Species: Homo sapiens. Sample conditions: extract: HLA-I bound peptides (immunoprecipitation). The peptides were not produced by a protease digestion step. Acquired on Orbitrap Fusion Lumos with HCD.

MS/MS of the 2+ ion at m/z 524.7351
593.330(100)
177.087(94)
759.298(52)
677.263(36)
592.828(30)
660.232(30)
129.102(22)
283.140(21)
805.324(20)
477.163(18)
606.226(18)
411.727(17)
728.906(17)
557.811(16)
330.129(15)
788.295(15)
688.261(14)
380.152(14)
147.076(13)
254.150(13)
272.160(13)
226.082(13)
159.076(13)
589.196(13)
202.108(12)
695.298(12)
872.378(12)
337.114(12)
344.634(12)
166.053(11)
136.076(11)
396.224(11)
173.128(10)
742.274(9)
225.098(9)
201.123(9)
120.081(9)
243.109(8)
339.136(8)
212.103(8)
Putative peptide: VDDM[Oxidation]PNALSA
Confidence in the match: 99%
Elemental formula: C42H69N11O18S
Calculated mass: 1047.4543 Da
Matched intensity: 36%
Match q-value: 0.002
Source protein: Hemoglobin subunit alpha (HBA1, P69905)
Location: 74-83
Species: Homo sapiens
Fragment ions:
- y2-H2O, 159.076
- y2, 177.087
- y3-H2O, 272.160
- int(PNA), 283.140
- b3, 330.129
- int(PNAL), 396.224
- b4, 477.163
- b6, 688.261
- b7-CH4SO, 695.298
- b7-NH3, 742.274
- b7, 759.298
- b8, 872.378